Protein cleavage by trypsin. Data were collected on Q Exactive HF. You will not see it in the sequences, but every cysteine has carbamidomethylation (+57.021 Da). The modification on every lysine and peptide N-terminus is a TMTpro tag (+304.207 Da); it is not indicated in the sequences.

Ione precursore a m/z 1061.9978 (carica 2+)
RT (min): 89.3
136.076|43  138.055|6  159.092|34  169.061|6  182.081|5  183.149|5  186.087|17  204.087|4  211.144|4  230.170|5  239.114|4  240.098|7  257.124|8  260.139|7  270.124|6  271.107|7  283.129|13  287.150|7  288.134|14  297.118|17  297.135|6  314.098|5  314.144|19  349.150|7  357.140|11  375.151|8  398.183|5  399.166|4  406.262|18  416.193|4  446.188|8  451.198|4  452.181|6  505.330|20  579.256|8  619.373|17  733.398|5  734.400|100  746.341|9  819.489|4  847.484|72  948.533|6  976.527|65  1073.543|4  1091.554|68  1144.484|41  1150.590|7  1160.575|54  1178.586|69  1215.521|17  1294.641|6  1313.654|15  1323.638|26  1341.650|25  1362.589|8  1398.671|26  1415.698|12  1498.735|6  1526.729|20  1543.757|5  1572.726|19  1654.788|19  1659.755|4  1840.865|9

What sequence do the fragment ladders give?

The precursor is at m/z 1061.9978, its charge is 2+, and its neutral mass is 2121.981 Da.

b ladder from the N-terminus, baseline proton = 1.007:
b1 406.262: +405.255 = T with the terminal +304.21
b2 505.330: +99.068 = V
b3 619.373: +114.043 = N
b4 734.400: +115.027 = D
b5 847.484: +113.084 = L/I
b6 976.527: +129.043 = E
b7 1091.554: +115.027 = D
b8 1178.586: +87.032 = S
b9 1341.650: +163.064 = Y
b10 1398.671: +57.021 = G
b11 1526.729: +128.058 = Q
b12 1654.788: +128.059 = Q
b13 1840.865: +186.077 = W
(MH+ - H2O) less the final b ion: 264.11 = tentatively T + Y, order unknown

These singly charged ions give only part of the sequence: TVNDLEDSYGQQW[264.11 Da]. L = Leu or Ile.

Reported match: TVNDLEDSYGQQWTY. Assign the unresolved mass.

Gap 264.11 -> TY (264.111)
Peptide mass: 2121.982 Da (calculated).

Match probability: 99%
Annotated peaks: 136.08 (Imm-Y); 159.09 (Imm-W); 182.08 (y1); 186.09 (internal-GQ); 257.12 (internal-QQ); 260.14 (internal-WT-CO); 270.12 (internal-WT-H2O); 283.13 (y2); 288.13 (internal-WT); 314.14 (internal-GQQ); 349.15 (internal-YGQ); 398.18 (internal-QWT-H2O); 406.26 (b1); 416.19 (internal-QWT); 451.20 (y3-H2O); 505.33 (b2); 579.26 (y4-H2O); 619.37 (b3); 734.40 (b4); 819.49 (a5); 847.48 (b5); 948.53 (a6); 976.53 (b6); 1073.54 (b7-H2O); 1091.55 (b7); 1150.59 (a8); 1160.58 (b8-H2O); 1178.59 (b8); 1313.65 (a9); 1323.64 (b9-H2O); 1341.65 (b9); 1398.67 (b10); 1498.74 (a11); 1526.73 (b11); 1654.79 (b12); 1840.87 (b13)